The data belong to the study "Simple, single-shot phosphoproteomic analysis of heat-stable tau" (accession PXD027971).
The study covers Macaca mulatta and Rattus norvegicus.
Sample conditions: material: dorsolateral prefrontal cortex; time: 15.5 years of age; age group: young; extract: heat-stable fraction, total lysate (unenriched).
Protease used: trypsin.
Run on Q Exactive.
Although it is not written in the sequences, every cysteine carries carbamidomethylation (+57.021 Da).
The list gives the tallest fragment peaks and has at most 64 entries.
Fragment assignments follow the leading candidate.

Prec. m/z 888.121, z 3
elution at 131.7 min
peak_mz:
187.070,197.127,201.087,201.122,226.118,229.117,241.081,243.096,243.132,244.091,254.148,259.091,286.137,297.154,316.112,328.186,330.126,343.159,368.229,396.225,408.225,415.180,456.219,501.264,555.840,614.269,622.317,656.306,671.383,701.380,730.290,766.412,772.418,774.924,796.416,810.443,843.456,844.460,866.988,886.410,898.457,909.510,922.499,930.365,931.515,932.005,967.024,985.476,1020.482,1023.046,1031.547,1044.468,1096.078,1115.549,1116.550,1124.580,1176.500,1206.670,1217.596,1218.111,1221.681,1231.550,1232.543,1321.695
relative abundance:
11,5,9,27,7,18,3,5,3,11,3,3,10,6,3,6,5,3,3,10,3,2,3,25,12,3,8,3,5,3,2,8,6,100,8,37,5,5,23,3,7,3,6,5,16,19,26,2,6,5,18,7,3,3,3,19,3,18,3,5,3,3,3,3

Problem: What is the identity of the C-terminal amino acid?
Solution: Arginine, written R.

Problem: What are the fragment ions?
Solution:
y6: 671.383
y10²⁺: 555.840
y14²⁺: 774.924
y15²⁺: 810.443
y16²⁺: 866.988
y17²⁺: 931.515
y18²⁺: 967.024
y19²⁺: 1031.547
y20²⁺: 1096.078
y21²⁺: 1124.580
y23²⁺: 1217.596
b2: 229.117
b3: 286.137
b4: 415.180
b7: 730.290
b9: 930.365
y14-NH3²⁺: 766.412
y17-H2O²⁺: 922.499
y19-NH3²⁺: 1023.046
a2: 201.122
int(GE): 187.070
int(EA): 201.087
int(PQ): 226.118
int(EE-H2O): 241.081
int(EL): 243.132
int(GEG): 244.091
int(EE): 259.091
int(PQA): 297.154
int(EGE): 316.112
int(EEA): 330.126

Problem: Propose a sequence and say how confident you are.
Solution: DLGEGEEAELAPPEDLLGRPQALSR
Confidence: good, 90%
Competing matches: nothing close

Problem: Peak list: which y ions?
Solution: y6, y10, y14, y15, y16, y17, y18, y19, y20, y21 and y23.

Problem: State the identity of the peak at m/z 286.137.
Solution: You are looking at b3 at m/z 286.137, which corresponds to the first 3 residues (DLG), charge 1+.

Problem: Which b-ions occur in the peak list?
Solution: b2, b3, b4, b7 and b9.

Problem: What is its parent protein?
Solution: Reticulophagy regulator family member 2 (RETREG2, A0A5F7YR70, Macaca mulatta), residues 435 to 459; number of other genes with the same peptide: 2.